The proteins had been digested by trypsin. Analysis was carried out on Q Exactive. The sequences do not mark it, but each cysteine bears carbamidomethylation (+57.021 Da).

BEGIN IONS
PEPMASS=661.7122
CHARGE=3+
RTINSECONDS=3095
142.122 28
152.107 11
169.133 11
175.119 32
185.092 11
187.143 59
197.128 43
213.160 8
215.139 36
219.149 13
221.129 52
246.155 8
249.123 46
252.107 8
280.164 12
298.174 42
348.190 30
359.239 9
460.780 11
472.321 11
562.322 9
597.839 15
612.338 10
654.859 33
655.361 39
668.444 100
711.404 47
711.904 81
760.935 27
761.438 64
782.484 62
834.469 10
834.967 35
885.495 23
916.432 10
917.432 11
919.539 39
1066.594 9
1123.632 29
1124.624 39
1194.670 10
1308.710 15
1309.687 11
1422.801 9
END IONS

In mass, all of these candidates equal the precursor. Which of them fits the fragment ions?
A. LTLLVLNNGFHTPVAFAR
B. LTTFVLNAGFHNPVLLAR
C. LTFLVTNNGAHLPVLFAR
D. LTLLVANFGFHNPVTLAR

Answer: B
b and y ions matched in the spectrum: 4 for A, 17 for B, 7 for C and 4 for D.

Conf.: 0.99
Identified fragments:
- 175.12: y1+
- 187.14: a2+
- 197.13: b2-H2O+
- 213.16: int VL
- 215.14: b2+
- 221.13: int TF-CO
- 246.16: y2+
- 249.12: int TF
- 252.11: int HN
- 298.17: b3-H2O+
- 348.19: int TFV
- 359.24: y3+
- 472.32: y4+
- 562.32: b5+
- 597.84: y11++
- 654.86: y12++
- 655.36: y12++ iso1
- 668.44: y6+
- 711.40: y13++
- 711.90: y13++ iso1
- 760.94: y14++
- 782.48: y7+
- 834.47: y15++
- 919.54: y8+
- 1123.63: y10+
- 1194.67: y11+
- 1308.71: y12+